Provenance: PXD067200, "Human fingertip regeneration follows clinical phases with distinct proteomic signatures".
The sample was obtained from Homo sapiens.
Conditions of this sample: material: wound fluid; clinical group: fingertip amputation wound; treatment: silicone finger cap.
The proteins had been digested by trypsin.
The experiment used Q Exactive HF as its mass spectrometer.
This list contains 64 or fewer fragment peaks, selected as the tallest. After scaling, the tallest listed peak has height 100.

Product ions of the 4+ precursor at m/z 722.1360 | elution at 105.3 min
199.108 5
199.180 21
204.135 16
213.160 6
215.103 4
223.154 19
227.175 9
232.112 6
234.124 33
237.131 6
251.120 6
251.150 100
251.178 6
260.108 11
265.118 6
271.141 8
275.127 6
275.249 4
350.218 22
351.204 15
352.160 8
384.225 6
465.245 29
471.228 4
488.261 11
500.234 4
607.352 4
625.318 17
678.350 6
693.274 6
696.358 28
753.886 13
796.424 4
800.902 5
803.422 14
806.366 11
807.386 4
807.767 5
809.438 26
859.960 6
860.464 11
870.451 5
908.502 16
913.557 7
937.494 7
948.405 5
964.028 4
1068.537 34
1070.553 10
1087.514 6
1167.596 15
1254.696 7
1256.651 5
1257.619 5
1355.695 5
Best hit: LHVDPEN[Deamidated]FRLLGNVLVC[Carbamidomethyl]VLAHHFGK
Estimated probability: 85%
Next best: LHVDPENFRLLGN[Deamidated]VLVC[Carbamidomethyl]VLAHHFGK - 10%
PTMs: deamidation on N7 and carbamidomethylation on C17
Molecular formula: C132H205N37O34S
Theoretical neutral mass: 2884.5170 Da
Precursor error: -0.7 ppm
Bonds covered: 15 of 24
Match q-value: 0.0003
Organism: Homo sapiens
Neutral mass: 2884.515 Da
Annotation under the best match:
199.108 5 ?
199.180 21 LL-CO internal
204.135 16 y_2
213.160 6 VL internal
215.103 4 VD internal
223.154 19 a_2
227.175 9 LL internal
232.112 6 VC[Carbamidomethyl]-CO internal
234.124 33 ?
237.131 6 ?
251.120 6 ?
251.150 100 b_2
251.178 6 ?
260.108 11 VC[Carbamidomethyl] internal
265.118 6 ?
271.141 8 GNV internal
275.127 6 HH internal
275.249 4 ?
350.218 22 b_3
351.204 15 y_3
352.160 8 HVD internal
384.225 6 LGNV internal
465.245 29 b_4
471.228 4 ?
488.261 11 y_4
500.234 4 ?
607.352 4 ?
625.318 17 y_5
678.350 6 ?
693.274 6 ?
696.358 28 y_6
753.886 13 b_13 2+
796.424 4 ?
800.902 5 ?
803.422 14 b_14 2+
806.366 11 b_7
807.386 4 ?
807.767 5 y_21 3+
809.438 26 y_7
859.960 6 b_15 2+
860.464 11 b_15 2+ M+1
870.451 5 ?
908.502 16 y_8
913.557 7 ?
937.494 7 ?
948.405 5 ?
964.028 4 ?
1068.537 34 y_9
1070.553 10 ?
1087.514 6 ?
1167.596 15 y_10
1254.696 7 ?
1256.651 5 ?
1257.619 5 ?
1355.695 5 ?